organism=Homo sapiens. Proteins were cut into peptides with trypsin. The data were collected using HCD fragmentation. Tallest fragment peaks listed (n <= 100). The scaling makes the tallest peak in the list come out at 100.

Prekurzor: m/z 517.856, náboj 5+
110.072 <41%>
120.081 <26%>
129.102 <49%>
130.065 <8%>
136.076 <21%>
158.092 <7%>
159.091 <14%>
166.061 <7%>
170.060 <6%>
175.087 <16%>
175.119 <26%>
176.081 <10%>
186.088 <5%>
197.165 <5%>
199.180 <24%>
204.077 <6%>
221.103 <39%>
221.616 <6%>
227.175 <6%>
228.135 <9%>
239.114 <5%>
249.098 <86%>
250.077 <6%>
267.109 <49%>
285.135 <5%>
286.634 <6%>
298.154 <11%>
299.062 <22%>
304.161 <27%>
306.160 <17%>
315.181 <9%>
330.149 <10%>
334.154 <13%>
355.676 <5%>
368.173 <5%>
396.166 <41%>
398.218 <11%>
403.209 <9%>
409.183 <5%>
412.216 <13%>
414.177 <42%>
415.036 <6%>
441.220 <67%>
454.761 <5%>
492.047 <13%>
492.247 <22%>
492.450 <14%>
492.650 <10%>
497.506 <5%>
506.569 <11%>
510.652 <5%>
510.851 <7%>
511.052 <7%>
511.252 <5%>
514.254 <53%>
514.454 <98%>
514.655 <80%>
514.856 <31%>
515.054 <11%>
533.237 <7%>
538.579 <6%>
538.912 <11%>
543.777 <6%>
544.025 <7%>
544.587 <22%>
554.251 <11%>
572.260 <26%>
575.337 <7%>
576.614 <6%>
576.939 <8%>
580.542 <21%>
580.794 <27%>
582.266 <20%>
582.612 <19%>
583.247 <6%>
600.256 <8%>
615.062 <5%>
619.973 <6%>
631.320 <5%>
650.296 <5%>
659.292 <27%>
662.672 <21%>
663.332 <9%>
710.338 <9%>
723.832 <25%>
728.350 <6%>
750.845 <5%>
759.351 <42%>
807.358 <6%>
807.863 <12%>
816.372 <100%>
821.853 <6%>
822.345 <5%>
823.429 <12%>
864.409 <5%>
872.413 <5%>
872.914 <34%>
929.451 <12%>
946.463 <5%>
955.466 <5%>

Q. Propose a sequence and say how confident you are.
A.
1) EHFWKIINAFRYYGTSMHER (confidence 99%)

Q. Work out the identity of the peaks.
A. {"110.07": "imm H", "120.08": "imm F", "136.08": "imm Y", "158.09": "y1-NH3", "159.09": "imm W", "175.12": "y1", "186.09": "int(NA)", "199.18": "int(II-CO)", "227.18": "int(II)", "228.14": "int(IN)", "239.11": "a2", "249.10": "b2-H2O", "267.11": "b2", "285.14": "int(HF)", "286.63": "y4²⁺", "304.16": "y2", "306.16": "int(FW-CO)", "315.18": "int(WK)", "330.15": "y5²⁺", "334.15": "int(FW)", "355.68": "b5-H2O²⁺", "396.17": "b3-H2O", "409.18": "y7²⁺", "412.22": "b6-H2O²⁺", "414.18": "b3", "441.22": "y3", "492.05": "y19⁵⁺", "492.25": "y19⁵⁺ M+1", "492.45": "y19⁵⁺ M+2", "492.65": "y19⁵⁺ M+3", "506.57": "y12³⁺", "514.25": "precursor-H2O⁵⁺", "514.45": "precursor-NH3⁵⁺", "514.66": "precursor-NH3⁵⁺ M+1", "514.86": "precursor-NH3⁵⁺ M+2", "515.05": "precursor-NH3⁵⁺ M+3", "544.59": "y13³⁺", "554.25": "y4-H2O", "572.26": "y4", "575.34": "int(FWKI)", "600.26": "b4", "619.97": "y15³⁺", "650.30": "y10²⁺", "659.29": "y5", "662.67": "y16³⁺", "710.34": "b5-H2O", "723.83": "y11²⁺", "728.35": "b5", "750.85": "y12-NH3²⁺", "759.35": "y12²⁺", "807.86": "y13-NH3²⁺", "816.37": "y13²⁺", "823.43": "b6-H2O", "872.91": "y14²⁺", "929.45": "y15²⁺", "955.47": "b15-NH3²⁺"}